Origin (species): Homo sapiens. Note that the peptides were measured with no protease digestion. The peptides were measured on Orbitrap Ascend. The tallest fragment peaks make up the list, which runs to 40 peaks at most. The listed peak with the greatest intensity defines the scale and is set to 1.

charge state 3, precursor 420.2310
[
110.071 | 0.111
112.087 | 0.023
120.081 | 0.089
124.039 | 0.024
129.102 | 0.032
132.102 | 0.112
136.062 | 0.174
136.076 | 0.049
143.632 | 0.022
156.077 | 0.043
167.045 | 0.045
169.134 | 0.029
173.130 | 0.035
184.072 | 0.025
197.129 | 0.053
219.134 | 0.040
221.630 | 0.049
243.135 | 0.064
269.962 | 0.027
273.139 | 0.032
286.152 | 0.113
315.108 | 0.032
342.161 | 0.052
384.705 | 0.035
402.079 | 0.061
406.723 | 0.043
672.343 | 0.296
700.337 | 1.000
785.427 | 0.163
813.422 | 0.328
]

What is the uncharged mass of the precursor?
Result 1257.671 Da; calc: (m/z − 1.00728) × 3.

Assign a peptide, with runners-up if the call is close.
REREEIINSL (0.99)

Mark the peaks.
- y1, 132.102
- y2, 219.134
- b2, 286.152
- b3²⁺, 221.630
- b5, 700.337
- b6, 813.422
- b5-NH3²⁺, 342.161
- a5, 672.343
- a6, 785.427
- int EI, 243.135
- Imm-R-NH3, 112.087

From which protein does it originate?
Cap-specific mRNA (nucleoside-2'-O-)-methyltransferase 2 (CMTR2, Q8IYT2), residues 757 to 766.

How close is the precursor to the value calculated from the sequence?
Calculated m/z: 420.2298; error: +2.7 ppm.